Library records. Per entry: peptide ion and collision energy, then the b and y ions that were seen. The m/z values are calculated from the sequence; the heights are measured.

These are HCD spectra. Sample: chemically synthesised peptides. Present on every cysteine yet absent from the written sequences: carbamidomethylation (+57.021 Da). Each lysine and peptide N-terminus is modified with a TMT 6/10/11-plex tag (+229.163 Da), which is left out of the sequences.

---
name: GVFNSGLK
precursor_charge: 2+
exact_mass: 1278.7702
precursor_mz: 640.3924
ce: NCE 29
peak_list:
- [287.192, 30, "b1"]
- [376.276, 65, "y1"]
- [386.260, 82, "b2"]
- [533.328, 42, "b3"]
- [546.381, 33, "y3"]
- [633.413, 52, "y4"]
- [647.371, 38, "b4"]
- [734.403, 28, "b5"]
- [747.456, 49, "y5"]
- [791.425, 21, "b6"]
- [894.525, 100, "y6"]
- [904.509, 44, "b7"]
- [993.593, 12, "y7"]

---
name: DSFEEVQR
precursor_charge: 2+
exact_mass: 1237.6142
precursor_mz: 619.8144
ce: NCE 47
peak_list:
- [175.119, 100, "y1"]
- [303.178, 14, "y2"]
- [345.197, 42, "b1"]
- [402.246, 26, "y3"]
- [432.229, 44, "b2"]
- [531.289, 17, "y4"]
- [579.298, 41, "b3"]
- [660.331, 4, "y5"]
- [708.340, 67, "b4"]
- [807.400, 3, "y6"]
- [837.383, 39, "b5"]
- [894.432, 21, "y7"]
- [936.451, 2, "b6"]

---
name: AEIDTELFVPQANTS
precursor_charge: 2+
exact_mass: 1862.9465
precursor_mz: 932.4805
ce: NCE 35
peak_list:
- [207.098, 5, "y2"]
- [301.207, 9, "b1"]
- [321.140, 1, "y3"]
- [392.178, 3, "y4"]
- [430.250, 23, "b2"]
- [520.236, 3, "y5"]
- [543.334, 16, "b3"]
- [617.289, 57, "y6"]
- [658.361, 50, "b4"]
- [716.357, 5, "y7"]
- [759.409, 14, "b5"]
- [888.451, 93, "b6"]
- [1001.535, 100, "b7"]
- [1105.552, 2, "y10"]
- [1148.604, 78, "b8"]
- [1247.672, 28, "b9"]

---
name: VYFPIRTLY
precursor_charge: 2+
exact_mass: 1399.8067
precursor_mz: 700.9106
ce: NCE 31
peak_list:
- [182.081, 5, "y1"]
- [295.165, 7, "y2"]
- [329.239, 56, "b1"]
- [492.302, 33, "b2"]
- [503.308, 44, "b6²⁺"]
- [552.314, 6, "y4"]
- [553.832, 20, "b7²⁺"]
- [610.374, 42, "b8²⁺"]
- [639.370, 74, "b3"]
- [665.398, 2, "y5"]
- [736.423, 3, "b4"]
- [762.451, 42, "y6"]
- [849.507, 25, "b5"]
- [909.519, 37, "y7"]
- [1072.583, 100, "y8"]

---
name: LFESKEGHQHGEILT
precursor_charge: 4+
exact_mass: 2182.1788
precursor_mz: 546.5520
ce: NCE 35
peak_list:
- [120.066, 21, "y1"]
- [233.150, 2, "y2"]
- [505.617, 3, "b9³⁺"]
- [551.303, 10, "b10³⁺"]
- [570.311, 28, "b11³⁺"]
- [596.853, 4, "b6²⁺"]
- [613.325, 100, "b12³⁺"]
- [614.318, 4, "y14³⁺"]
- [625.363, 3, "b7²⁺"]
- [651.019, 14, "b13³⁺"]
- [688.714, 1, "b14³⁺"]
- [693.893, 16, "b8²⁺"]
- [757.922, 27, "b9²⁺"]
- [826.451, 3, "b10²⁺"]
- [854.962, 1, "b11²⁺"]
- [919.484, 7, "b12²⁺"]

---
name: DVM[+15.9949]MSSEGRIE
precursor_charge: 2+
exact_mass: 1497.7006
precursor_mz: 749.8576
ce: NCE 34
peak_list:
- [148.060, 7, "y1"]
- [261.145, 16, "y2"]
- [345.197, 100, "b1"]
- [444.266, 41, "b2"]
- [474.267, 59, "y4"]
- [591.301, 5, "b3"]
- [603.310, 7, "y5"]
- [619.789, 20, "b9²⁺"]
- [676.331, 8, "b10²⁺"]
- [690.342, 13, "y6"]
- [722.341, 8, "b4"]
- [777.374, 18, "y7"]
- [809.373, 6, "b5"]
- [896.406, 4, "b6"]
- [908.414, 9, "y8"]
- [1025.448, 5, "b7"]
- [1055.450, 3, "y9"]
- [1082.470, 3, "b8"]
- [1154.518, 5, "y10"]

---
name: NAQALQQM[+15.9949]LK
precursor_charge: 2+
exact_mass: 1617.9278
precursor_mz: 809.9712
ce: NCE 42
peak_list:
- [344.213, 81, "b1"]
- [376.276, 67, "y1"]
- [415.250, 61, "b2"]
- [489.360, 31, "y2"]
- [543.309, 100, "b3"]
- [614.346, 92, "b4"]
- [727.430, 48, "b5"]
- [855.489, 37, "b6"]
- [983.547, 15, "b7"]

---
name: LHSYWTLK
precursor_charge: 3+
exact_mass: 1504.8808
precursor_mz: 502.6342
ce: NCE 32
peak_list:
- [240.660, 18, "b2²⁺"]
- [245.184, 1, "y2²⁺"]
- [284.176, 32, "b3²⁺"]
- [343.254, 11, "b1"]
- [365.708, 17, "b4²⁺"]
- [376.276, 69, "y1"]
- [388.747, 1, "y4²⁺"]
- [458.748, 14, "b5²⁺"]
- [480.313, 26, "b2"]
- [489.360, 74, "y2"]
- [509.271, 12, "b6²⁺"]
- [567.345, 38, "b3"]
- [590.407, 100, "y3"]
- [730.409, 39, "b4"]
- [776.487, 42, "y4"]
- [916.488, 3, "b5"]
- [939.550, 3, "y5"]
- [1026.582, 1, "y6"]

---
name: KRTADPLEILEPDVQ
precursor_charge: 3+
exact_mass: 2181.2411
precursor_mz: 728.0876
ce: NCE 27
peak_list:
- [147.076, 26, "y1"]
- [246.145, 11, "y2"]
- [458.225, 40, "y4"]
- [515.824, 18, "b5²⁺"]
- [587.267, 2, "y5"]
- [620.893, 1, "b7²⁺"]
- [685.414, 11, "b8²⁺"]
- [741.956, 19, "b9²⁺"]
- [798.498, 20, "b10²⁺"]
- [863.019, 100, "b11²⁺"]
- [969.059, 33, "b13²⁺"]
- [1018.593, 19, "b14²⁺"]
- [1030.641, 4, "b5"]

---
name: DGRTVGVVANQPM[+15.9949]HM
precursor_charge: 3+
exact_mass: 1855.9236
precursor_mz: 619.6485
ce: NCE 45
peak_list:
- [279.664, 8, "b3²⁺"]
- [287.117, 87, "y2"]
- [330.187, 5, "b4²⁺"]
- [345.197, 18, "b1"]
- [402.219, 6, "b2"]
- [408.232, 26, "b6²⁺"]
- [434.153, 3, "y3"]
- [457.766, 71, "b7²⁺"]
- [507.301, 100, "b8²⁺"]
- [542.819, 86, "b9²⁺"]
- [558.320, 4, "b3"]
- [599.841, 97, "b10²⁺"]
- [663.870, 35, "b11²⁺"]
- [815.457, 5, "b6"]
- [914.526, 12, "b7"]
- [1013.594, 9, "b8"]
- [1084.631, 6, "b9"]
- [1198.674, 8, "b10"]

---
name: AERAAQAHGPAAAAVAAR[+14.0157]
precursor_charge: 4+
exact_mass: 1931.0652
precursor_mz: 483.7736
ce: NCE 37
peak_list:
- [189.135, 19, "y1"]
- [215.642, 2, "y4²⁺"]
- [260.172, 6, "y2"]
- [293.679, 1, "b3²⁺"]
- [301.207, 1, "b1"]
- [331.209, 29, "y3"]
- [355.531, 26, "b8³⁺"]
- [364.716, 1, "b5²⁺"]
- [374.539, 46, "b9³⁺"]
- [406.243, 2, "y9²⁺"]
- [406.890, 18, "b10³⁺"]
- [428.746, 13, "b6²⁺"]
- [430.277, 28, "y4"]
- [430.569, 45, "b11³⁺"]
- [454.248, 14, "b12³⁺"]
- [464.264, 37, "b7²⁺"]
- [477.927, 5, "b13³⁺"]
- [501.314, 37, "y5"]
- [532.794, 33, "b8²⁺"]
- [538.802, 1, "y12²⁺"]
- [561.304, 100, "b9²⁺"]
- [572.352, 32, "y6"]
- [609.831, 4, "b10²⁺"]
- [643.389, 26, "y7"]
- [645.349, 12, "b11²⁺"]
- [680.868, 9, "b12²⁺"]
- [714.426, 15, "y8"]
- [716.386, 5, "b13²⁺"]
- [751.905, 2, "b14²⁺"]
- [811.478, 4, "y9"]
- [856.484, 2, "b6"]
- [868.500, 3, "y10"]
- [927.521, 5, "b7"]

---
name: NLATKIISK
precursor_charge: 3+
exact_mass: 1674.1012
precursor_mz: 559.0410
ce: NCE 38
peak_list:
- [344.213, 84, "b1"]
- [376.276, 40, "y1"]
- [457.297, 50, "b2"]
- [463.308, 89, "y2"]
- [493.824, 87, "b5²⁺"]
- [523.871, 20, "y5²⁺"]
- [528.334, 38, "b3"]
- [550.366, 100, "b6²⁺"]
- [574.394, 48, "y6²⁺"]
- [576.392, 73, "y3"]
- [606.908, 52, "b7²⁺"]
- [609.913, 63, "y7²⁺"]
- [629.382, 16, "b4"]
- [650.424, 17, "b8²⁺"]
- [666.455, 39, "y8²⁺"]
- [689.476, 31, "y4"]
- [986.640, 3, "b5"]
- [1046.734, 1, "y5"]
- [1147.781, 3, "y6"]
- [1212.808, 2, "b7"]

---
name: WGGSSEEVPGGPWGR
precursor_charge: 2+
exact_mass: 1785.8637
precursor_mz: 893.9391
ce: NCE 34
peak_list:
- [175.119, 30, "y1"]
- [416.250, 60, "b1"]
- [473.271, 10, "b2"]
- [530.292, 10, "b3"]
- [572.294, 10, "y5"]
- [617.324, 10, "b4"]
- [704.357, 10, "b5"]
- [726.368, 100, "y7"]
- [825.437, 40, "y8"]
- [833.399, 30, "b6"]
- [962.442, 90, "b7"]
- [1061.510, 90, "b8"]
- [1170.554, 10, "y11"]
- [1272.606, 10, "b11"]
- [1314.607, 20, "y13"]
- [1371.629, 60, "y14"]